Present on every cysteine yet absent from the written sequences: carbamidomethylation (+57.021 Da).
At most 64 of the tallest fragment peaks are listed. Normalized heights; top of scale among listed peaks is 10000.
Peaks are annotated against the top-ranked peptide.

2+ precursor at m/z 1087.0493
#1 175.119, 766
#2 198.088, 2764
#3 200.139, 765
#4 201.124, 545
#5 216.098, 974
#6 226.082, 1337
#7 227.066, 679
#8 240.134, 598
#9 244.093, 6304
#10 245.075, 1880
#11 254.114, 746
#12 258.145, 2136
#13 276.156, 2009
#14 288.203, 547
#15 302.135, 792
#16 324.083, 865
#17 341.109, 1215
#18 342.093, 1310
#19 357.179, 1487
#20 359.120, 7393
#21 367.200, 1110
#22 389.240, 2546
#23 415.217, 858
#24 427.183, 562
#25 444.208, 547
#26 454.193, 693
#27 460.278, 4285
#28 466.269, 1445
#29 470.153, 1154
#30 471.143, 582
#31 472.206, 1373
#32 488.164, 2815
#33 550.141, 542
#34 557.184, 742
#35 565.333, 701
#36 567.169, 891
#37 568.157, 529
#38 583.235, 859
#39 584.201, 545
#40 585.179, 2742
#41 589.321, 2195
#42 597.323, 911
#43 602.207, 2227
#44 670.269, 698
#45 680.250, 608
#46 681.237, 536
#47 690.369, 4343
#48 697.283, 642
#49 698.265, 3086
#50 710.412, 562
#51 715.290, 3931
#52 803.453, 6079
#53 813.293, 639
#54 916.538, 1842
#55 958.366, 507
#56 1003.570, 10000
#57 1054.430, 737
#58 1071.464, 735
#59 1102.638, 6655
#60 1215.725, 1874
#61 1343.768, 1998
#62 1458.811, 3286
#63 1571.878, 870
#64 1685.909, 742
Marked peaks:
y2: 276.156
y3: 389.240
y4: 460.278
y5: 589.321
y6: 690.369
y7: 803.453
y8: 916.538
y9: 1003.570
y10: 1102.638
y11: 1215.725
y13: 1458.811
y14: 1571.878
b2: 244.093
b3: 359.120
b4: 488.164
b5: 602.207
b6: 715.290
b9: 1071.464
y2-H2O: 258.145
b2-H2O: 226.082
b2-NH3: 227.066
b3-H2O: 341.109
b3-NH3: 342.093
b4-H2O: 470.153
b5-H2O: 584.201
b5-NH3: 585.179
b6-H2O: 697.283
b6-NH3: 698.265
b7-NH3: 813.293
b9-NH3: 1054.430
a2: 216.098
int(SI): 201.124
int(Q[Deamidated]D): 245.075
int(TEA): 302.135
int(ENI): 357.179
int(LTEA): 415.217
int(DENI): 472.206
Best candidate: NQ[Deamidated]DENIDQLVSILTEALEK
ID confidence: about even, 50%
Not ruled out: N[Deamidated]QDENIDQLVSILTEALEK, about even, 45%
Source protein: Uncharacterized protein (SMACR_05559, A0A8S8ZTV1); Location: 81-99; Taxon: Sordaria macrospora

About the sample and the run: Species of origin: Sordaria macrospora. Conditions of this sample: material: mycelium, biotin affinity-enriched proteins; medium: Biomalt maize medium. The enzyme used for digestion was trypsin. Measured on Q Exactive HF. Note that fragments of known charge are reported as if singly charged.